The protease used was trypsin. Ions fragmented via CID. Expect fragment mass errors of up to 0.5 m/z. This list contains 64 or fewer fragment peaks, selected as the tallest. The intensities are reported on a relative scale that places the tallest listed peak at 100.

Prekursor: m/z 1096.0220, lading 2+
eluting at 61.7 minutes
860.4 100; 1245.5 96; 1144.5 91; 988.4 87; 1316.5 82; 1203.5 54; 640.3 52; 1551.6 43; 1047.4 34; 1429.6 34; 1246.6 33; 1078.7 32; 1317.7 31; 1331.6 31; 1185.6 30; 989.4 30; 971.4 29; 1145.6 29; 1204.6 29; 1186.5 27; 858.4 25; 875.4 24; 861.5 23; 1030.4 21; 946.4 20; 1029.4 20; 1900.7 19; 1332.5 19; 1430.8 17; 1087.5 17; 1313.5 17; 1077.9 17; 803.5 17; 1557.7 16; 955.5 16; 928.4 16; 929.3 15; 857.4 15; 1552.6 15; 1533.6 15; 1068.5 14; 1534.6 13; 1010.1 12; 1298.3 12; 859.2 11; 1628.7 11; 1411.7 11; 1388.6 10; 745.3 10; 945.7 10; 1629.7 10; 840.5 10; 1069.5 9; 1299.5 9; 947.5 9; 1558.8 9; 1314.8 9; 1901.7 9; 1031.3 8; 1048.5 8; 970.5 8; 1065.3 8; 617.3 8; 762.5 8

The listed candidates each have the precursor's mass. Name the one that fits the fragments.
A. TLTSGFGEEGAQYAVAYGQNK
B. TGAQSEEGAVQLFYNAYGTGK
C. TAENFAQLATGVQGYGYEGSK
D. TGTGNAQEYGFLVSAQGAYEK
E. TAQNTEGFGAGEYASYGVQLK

C, TAENFAQLATGVQGYGYEGSK. Matches among the b and y ions: 1 for A, 1 for B, 22 for C, 1 for D and 3 for E.

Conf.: secure
Ion assignments:
640.3	y6
803.5	y7
860.4	y8
988.4	y9
1144.5	y11
1245.5	y12
1316.5	y13
1429.6	y14
1557.7	y15
1628.7	y16
945.7	y18 2+
1010.1	y19 2+
762.5	b7
875.4	b8
946.4	b9
1047.4	b10
1203.5	b12
1331.6	b13
1388.6	b14
1551.6	b15
1900.7	b18
971.4	y9-NH3
1411.7	y14-H2O
617.3	b6-NH3
745.3	b7-NH3
857.4	b8-H2O
858.4	b8-NH3
928.4	b9-H2O
1029.4	b10-H2O
1030.4	b10-NH3
1185.6	b12-H2O
1313.5	b13-H2O
1533.6	b15-H2O
859.2	b8-NH3 isotope
861.5	y8 isotope
947.5	b9 isotope
989.4	y9 isotope
1031.3	b10-NH3 isotope
1048.5	b10 isotope
1145.6	y11 isotope
1204.6	b12 isotope
1246.6	y12 isotope
1317.7	y13 isotope
1332.5	b13 isotope
1430.8	y14 isotope
1552.6	b15 isotope
1558.8	y15 isotope
1629.7	y16 isotope
1901.7	b18 isotope